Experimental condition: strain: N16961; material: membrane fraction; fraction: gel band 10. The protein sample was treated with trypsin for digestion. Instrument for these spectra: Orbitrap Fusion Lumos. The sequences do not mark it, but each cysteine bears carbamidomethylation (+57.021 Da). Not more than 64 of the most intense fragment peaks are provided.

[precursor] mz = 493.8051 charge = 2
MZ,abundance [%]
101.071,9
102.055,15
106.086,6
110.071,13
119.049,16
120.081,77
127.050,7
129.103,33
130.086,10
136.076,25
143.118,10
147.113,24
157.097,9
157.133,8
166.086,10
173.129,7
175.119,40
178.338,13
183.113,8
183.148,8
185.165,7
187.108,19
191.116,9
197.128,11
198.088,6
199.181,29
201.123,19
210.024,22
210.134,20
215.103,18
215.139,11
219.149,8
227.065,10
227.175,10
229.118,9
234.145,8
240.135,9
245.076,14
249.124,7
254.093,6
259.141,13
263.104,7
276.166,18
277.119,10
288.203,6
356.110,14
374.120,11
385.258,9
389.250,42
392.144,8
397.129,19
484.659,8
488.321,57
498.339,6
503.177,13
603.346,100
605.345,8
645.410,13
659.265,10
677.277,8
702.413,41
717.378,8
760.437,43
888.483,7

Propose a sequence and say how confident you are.
LLDFLPIR
Confidence in the match: 0.99
Competing matches: none close

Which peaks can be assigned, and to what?
120.081 Imm-F | 175.119 y1 | 199.181 a2 | 227.175 b2 | 288.203 y2 | 385.258 y3 | 498.339 y4 | 645.410 y5 | 760.437 y6
Probable second peptide in the scan: EDEFVGVVDVLTR/3 at m/z 493.26, with 245.076 b2 | 276.166 y2 | 374.120 b3 | 389.250 y3 | 488.321 y4 | 603.346 y5 | 677.277 b6 | 702.413 y6